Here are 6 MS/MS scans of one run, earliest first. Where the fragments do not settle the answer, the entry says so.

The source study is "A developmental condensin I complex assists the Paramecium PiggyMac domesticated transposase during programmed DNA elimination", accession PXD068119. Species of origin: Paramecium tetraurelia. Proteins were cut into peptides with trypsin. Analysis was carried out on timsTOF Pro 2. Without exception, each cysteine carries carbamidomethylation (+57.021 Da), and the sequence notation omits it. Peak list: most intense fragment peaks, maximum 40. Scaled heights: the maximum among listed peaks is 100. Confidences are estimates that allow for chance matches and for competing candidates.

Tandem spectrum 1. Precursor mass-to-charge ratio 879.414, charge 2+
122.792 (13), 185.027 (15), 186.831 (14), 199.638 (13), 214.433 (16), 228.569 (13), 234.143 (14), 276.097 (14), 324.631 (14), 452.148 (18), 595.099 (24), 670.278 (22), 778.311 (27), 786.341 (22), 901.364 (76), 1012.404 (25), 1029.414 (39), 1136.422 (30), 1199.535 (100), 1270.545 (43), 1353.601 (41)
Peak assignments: 234.143 y2, 786.341 y6, 901.364 y7, 1029.414 y8, 1199.535 y10, 1012.404 y8-NH3, 1353.601 y12-CH4SO, 276.097 internal QM(+15.99)
Rank 1: VLQM(+15.99)AGIQDCYTQSK - good, 90%

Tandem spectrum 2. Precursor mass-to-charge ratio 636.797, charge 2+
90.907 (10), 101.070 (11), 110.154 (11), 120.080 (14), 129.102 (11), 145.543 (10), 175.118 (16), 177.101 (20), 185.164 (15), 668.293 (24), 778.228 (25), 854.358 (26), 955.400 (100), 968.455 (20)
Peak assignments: 175.118 y1, 668.293 y6, 854.358 y8, 955.400 y9, 177.101 a2, 120.080 Imm-F
Rank 1: GFITGEEGGYSR - good, 90%

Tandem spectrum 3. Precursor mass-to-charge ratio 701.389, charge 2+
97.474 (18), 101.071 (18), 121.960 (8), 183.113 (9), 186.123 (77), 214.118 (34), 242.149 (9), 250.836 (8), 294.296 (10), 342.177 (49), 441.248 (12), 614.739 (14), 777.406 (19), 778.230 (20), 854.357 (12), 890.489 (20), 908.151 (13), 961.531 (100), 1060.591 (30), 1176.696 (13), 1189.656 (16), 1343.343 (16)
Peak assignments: 777.406 y7, 890.489 y8, 961.531 y9, 1060.591 y10, 214.118 b2, 342.177 b3, 441.248 b4, 186.123 a2, 242.149 internal LQ, 101.071 Imm-Q
Rank 1: NVQVALQNSSLTK - good, 90%

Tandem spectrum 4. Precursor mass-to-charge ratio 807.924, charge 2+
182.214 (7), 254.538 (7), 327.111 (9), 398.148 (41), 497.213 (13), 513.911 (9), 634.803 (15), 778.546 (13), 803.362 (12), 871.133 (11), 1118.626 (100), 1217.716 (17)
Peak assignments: 1118.626 y10, 327.111 b2, 398.148 b3, 497.213 b4
Rank 1: (+42.01)-M(+15.99)HAVPEHVTIGLPR - tentative, 60%; else something else - tentative, 40%

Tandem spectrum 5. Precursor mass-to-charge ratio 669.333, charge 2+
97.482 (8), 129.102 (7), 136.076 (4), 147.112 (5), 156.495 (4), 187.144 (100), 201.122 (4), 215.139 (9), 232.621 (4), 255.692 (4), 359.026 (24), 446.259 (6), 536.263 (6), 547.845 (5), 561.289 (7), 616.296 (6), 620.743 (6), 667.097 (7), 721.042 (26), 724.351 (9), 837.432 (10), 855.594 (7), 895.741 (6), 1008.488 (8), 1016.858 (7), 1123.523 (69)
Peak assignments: 147.112 y1, 446.259 y4, 561.289 y5, 724.351 y6, 837.432 y7, 1008.488 y9, 1123.523 y10, 215.139 b2, 129.102 y1-H2O, 187.144 a2, 136.076 Imm-Y
Rank 1: TIDGNLYDVAEK - firm, 99%

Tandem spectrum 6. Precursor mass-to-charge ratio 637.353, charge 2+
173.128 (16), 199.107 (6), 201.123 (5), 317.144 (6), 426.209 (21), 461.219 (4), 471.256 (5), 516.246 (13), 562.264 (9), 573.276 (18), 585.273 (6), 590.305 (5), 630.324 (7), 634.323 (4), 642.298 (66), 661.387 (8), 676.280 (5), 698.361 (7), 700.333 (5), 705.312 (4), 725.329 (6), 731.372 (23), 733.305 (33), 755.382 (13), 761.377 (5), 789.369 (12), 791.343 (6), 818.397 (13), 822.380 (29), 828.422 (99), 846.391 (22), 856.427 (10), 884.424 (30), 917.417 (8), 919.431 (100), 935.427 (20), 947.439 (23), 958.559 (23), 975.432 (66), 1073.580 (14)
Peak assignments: 661.387 y6, 958.559 y9, 1073.580 y10, 201.123 b2, 173.128 a2
Rank 1: TVDPSISTVLNK - good, 90%